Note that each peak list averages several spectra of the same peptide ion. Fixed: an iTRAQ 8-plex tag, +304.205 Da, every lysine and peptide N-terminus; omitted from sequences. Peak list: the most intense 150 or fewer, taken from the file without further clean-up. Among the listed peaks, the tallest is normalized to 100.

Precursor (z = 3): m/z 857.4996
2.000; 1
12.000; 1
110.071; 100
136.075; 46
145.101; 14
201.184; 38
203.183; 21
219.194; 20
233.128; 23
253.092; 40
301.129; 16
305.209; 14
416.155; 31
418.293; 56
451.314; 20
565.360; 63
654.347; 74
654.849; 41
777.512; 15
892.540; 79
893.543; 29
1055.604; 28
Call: LFVLDYHDLLLPYVNK, probability 90%
PTMs: only the fixed ones
Molecular formula: C110[13C]14H192N26[15N]2O30
Calculated monoisotopic mass: 2569.4770 Da
Matched intensity: 85%
Order taken from the database: V3-L4, H7-D8, L9-N15
Ion assignments: {"110.07": "immonium H", "136.08": "immonium Y", "253.09": "int. HD", "301.13": "int. YH", "305.21": "intact tag", "416.16": "int. DYH", "418.29": "b1", "451.31": "y1", "565.36": "b2", "654.35": "b8 2+", "654.85": "b8 2+ M+1", "777.51": "b4", "892.54": "b5", "893.54": "b5 M+1", "1055.60": "b6"}

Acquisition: In terms of species, the sample is from Arabidopsis thaliana. The fragments were produced by HCD.